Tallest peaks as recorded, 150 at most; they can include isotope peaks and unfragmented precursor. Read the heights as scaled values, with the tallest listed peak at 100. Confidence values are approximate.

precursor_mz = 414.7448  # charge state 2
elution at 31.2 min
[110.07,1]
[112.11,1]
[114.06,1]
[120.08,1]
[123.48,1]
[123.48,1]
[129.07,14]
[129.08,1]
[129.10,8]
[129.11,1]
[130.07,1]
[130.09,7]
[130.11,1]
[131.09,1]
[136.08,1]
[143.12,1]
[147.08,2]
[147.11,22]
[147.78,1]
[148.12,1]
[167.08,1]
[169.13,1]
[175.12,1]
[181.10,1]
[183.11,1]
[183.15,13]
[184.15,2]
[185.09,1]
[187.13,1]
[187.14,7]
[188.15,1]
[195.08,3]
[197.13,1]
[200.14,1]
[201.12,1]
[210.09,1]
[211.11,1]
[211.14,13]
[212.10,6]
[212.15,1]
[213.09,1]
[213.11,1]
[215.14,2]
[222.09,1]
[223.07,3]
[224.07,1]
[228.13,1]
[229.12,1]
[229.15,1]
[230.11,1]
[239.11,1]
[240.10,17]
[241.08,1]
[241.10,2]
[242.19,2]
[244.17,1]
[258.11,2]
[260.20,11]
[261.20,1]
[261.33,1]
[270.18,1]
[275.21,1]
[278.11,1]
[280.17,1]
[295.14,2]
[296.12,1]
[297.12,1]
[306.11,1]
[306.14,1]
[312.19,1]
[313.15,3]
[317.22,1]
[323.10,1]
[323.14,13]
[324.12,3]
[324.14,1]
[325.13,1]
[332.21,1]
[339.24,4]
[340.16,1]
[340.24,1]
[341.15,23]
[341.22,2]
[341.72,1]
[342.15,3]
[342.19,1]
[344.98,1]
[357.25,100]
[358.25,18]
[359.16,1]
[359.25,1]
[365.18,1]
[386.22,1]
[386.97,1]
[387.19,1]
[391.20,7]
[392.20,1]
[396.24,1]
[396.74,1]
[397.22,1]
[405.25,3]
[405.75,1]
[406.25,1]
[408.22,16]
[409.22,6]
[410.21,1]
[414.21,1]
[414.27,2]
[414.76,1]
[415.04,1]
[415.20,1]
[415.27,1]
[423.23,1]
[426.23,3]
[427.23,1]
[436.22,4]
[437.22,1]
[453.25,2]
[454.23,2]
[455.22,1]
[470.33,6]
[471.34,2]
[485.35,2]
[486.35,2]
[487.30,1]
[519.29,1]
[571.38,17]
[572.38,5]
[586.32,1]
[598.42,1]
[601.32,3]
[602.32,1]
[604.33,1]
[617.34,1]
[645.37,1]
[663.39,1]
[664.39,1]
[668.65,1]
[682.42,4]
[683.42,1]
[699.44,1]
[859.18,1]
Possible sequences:
  Q[Deamidated]QTIPLK, 75%
  QQ[Deamidated]TIPLK, 25%
From protein: HAUS augmin-like complex subunit 1 (HAUS1, Q96CS2)
Measured neutral mass: 827.475 Da
Assignments, assuming the first: 357.25 -> y3, 341.15 -> b3-H2O, 147.11 -> y1, 358.25 -> y3 M+1, 571.38 -> y5, 240.10 -> b2-H2O, 211.14 -> int. IP, 183.15 -> int. IP-CO, 260.20 -> y2, 129.10 -> y1-H2O, 187.14 -> int. TI-CO, 130.09 -> y1-NH3, 470.33 -> y4, 572.38 -> y5 M+1, 682.42 -> y6-NH3, 339.24 -> y3-H2O, 342.15 -> b3-H2O M+1, 258.11 -> b2, 215.14 -> int. TI, 241.10 -> b2-H2O M+1, 341.22 -> y6-H2O 2+, 454.23 -> b4-H2O, 242.19 -> y2-H2O, 184.15 -> int. IP-CO M+1, 471.34 -> y4 M+1, 683.42 -> y6-NH3 M+1, 241.08 -> b2-NH3, 148.12 -> y1 M+1, 212.15 -> int. IP M+1, 261.20 -> y2 M+1, 699.44 -> y6, 312.19 -> int. TIP, 359.16 -> b3, 455.22 -> b4-NH3, 341.72 -> y6-H2O 2+ M+1, 340.24 -> y3-H2O M+1, 197.13 -> int. TI-H2O, 230.11 -> a2, 188.15 -> int. TI-CO M+1, 131.09 -> y1-NH3 M+1

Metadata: The sample originates from Homo sapiens. Digestion enzyme: trypsin. The data were collected using HCD fragmentation.